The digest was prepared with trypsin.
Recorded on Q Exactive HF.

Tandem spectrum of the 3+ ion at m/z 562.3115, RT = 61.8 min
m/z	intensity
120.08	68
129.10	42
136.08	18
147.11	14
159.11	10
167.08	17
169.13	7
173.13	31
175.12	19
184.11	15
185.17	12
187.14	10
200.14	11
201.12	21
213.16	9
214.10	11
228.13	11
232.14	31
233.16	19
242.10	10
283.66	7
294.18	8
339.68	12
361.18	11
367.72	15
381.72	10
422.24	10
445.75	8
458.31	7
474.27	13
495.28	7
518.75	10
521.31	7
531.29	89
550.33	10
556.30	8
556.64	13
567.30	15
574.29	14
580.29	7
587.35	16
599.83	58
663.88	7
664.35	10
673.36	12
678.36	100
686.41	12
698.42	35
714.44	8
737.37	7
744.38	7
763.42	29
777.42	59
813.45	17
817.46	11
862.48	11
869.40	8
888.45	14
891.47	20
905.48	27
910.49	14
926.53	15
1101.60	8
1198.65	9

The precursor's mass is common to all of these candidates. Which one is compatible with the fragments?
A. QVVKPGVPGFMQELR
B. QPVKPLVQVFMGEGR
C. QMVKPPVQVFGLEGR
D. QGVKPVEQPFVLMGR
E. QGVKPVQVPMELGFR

C fits best. Totals of matched b and y ions: 3 for A, 4 for B, 13 for C, 2 for D and 1 for E.

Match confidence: very high
Peak annotations:
678.36 → y6+
531.29 → y5+
120.08 → immonium F
777.42 → y7+
599.83 → y11++
232.14 → y2+
763.42 → b7-NH3+
905.48 → y8+
891.47 → b8-NH3+
175.12 → y1+
567.30 → b5-NH3+
888.45 → y8-NH3+
556.64 → parent-H2O+++ M+1
474.27 → y4+
339.68 → y6++
361.18 → y3+
200.14 → int(VQ-CO)
228.13 → int(VQ)
422.24 → int(PPVQ)
242.10 → b2-H2O+
381.72 → b7-H2O++
664.35 → b6-NH3+
1198.65 → y11+
556.30 → parent-H2O+++
445.75 → b8-H2O++
294.18 → int(PPV)
1101.60 → y10+
495.28 → b9-H2O++
521.31 → int(PPVQV)
283.66 → b5-H2O++
663.88 → y12++